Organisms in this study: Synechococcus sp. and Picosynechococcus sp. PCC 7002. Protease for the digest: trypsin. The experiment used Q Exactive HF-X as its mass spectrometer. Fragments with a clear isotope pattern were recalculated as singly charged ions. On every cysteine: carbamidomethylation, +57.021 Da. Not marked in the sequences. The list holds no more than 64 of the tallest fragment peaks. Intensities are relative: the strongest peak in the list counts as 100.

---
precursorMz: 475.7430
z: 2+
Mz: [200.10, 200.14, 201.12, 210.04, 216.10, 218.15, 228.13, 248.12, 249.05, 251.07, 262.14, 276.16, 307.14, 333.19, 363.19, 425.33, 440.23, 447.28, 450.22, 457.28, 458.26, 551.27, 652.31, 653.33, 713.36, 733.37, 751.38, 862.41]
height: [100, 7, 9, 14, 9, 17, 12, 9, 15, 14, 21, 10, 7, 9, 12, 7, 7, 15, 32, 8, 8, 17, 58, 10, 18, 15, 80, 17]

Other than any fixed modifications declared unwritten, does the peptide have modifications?
No, nothing to report.

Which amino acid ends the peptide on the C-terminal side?
Lysine, symbol K.

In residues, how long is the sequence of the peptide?
9 residues long.

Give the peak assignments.
y2 (262.14); y3 (363.19); y4 (450.22); y5 (551.27); y6 (652.31); y7 (751.38); y8++ (440.23); b2 (200.10); y7-H2O (733.37); y8-NH3 (862.41); int(QV-CO) (200.14); int(VT) (201.12); int(QV) (228.13)

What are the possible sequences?
AQVTTSTDK
Confidence: 99%

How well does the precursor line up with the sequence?
The deviation from the calculated m/z of 475.7431 is -0.2 ppm.

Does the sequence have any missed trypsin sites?
None.

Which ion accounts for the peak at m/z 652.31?
The peak at m/z 652.31 is y6: the last 6 residues (TTSTDK), charge 1+.